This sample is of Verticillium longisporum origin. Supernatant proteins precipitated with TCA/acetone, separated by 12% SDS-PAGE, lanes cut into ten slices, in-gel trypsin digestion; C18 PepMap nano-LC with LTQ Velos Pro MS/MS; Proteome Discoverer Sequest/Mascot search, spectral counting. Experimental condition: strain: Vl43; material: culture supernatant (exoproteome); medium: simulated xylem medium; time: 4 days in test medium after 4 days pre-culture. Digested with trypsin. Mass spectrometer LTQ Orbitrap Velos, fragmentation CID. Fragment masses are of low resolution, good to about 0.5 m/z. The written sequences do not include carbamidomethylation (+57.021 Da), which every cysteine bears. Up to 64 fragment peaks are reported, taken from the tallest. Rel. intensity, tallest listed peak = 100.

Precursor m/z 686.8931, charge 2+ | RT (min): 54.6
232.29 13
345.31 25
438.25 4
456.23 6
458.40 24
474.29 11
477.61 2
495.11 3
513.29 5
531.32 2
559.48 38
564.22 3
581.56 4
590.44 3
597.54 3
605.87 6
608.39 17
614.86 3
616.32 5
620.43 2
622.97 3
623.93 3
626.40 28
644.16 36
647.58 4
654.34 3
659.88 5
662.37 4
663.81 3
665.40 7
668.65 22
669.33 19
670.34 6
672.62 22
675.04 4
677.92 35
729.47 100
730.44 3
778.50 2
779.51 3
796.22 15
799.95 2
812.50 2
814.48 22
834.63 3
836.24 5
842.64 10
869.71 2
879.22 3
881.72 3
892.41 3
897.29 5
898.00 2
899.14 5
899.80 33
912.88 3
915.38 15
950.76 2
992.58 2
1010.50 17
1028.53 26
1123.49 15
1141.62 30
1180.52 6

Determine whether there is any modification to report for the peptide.
No reportable modification.

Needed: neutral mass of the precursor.
(m/z − 1.00728) × 2 = 1371.772 Da.

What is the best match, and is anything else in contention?
#1 GSSLEGIGLTILGR, 0.99

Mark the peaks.
y2 or b3 = 232.29; y3 or b4 = 345.31; b5-H2O = 456.23; y4 = 458.40; b5 = 474.29; b6-H2O = 513.29; b6 = 531.32; y5 = 559.48; b7-H2O = 626.40; b7 = 644.16; y6 = 672.62; prec-H2O 2+ = 677.92; y7 = 729.47; y7 M+1 = 730.44; b9 = 814.48; y8 = 842.64; y9-H2O = 881.72; y9 = 899.80; b10 = 915.38; b11-H2O or y10-H2O = 1010.50; b11 or y10 = 1028.53; b12 or y11 = 1141.62

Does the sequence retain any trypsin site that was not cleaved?
No site was missed.